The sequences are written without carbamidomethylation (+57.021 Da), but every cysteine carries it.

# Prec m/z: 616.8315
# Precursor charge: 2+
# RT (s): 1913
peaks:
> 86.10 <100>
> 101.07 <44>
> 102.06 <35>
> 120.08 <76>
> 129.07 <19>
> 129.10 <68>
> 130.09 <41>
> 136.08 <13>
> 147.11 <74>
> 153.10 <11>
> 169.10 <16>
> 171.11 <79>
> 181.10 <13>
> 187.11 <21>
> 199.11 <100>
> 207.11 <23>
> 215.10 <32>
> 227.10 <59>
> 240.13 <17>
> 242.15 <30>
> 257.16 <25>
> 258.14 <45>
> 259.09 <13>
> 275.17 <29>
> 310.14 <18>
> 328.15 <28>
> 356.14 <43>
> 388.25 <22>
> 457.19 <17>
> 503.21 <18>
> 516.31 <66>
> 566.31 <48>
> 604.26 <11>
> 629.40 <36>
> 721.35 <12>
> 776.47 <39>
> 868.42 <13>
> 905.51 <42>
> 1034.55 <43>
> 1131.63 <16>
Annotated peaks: y(1) +K at 147.11, y(2) +Q at 275.17, y(3) +L at 388.25, y(5) +GA at 516.31, y(6) +I at 629.40, y(7) +F at 776.47, y(8) +E at 905.51, y(9) +E at 1034.55, y(10) 2+ +P at 566.31, b(2) +TP at 199.11, b(3) +E at 328.15, b(4) +E at 457.19, b(5) +F at 604.26, y(1)-H2O at 129.10, y(1)-NH3 at 130.09, y(2)-H2O at 257.16, y(2)-NH3 at 258.14, b(2)-H2O at 181.10, b(3)-H2O at 310.14, a(2) at 171.11, GA internal at 129.07, PE internal at 227.10, LQ internal at 242.15, EE internal at 259.09, PEE internal at 356.14, PEEF internal at 503.21, L/I immonium at 86.10, Q immonium at 101.07, E immonium at 102.06, F immonium at 120.08
Best candidate: TPEEFIGALQK (0.99)
Mods: none | Formula: C56H89N13O18 | Monoisotopic mass: 1231.6449 Da | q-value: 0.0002 | Organism: Roseburia intestinalis | Neutral mass: 1231.648 Da

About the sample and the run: The sample originates from Roseburia intestinalis L1-82. Sample conditions: strain: L1-82; genome: PRJNA30005; medium: YCFA with 0.5% acetylated galactoglucomannan; time: mid-exponential phase. The peptides come from proteins digested with trypsin. Instrument and fragmentation method: Q Exactive, HCD.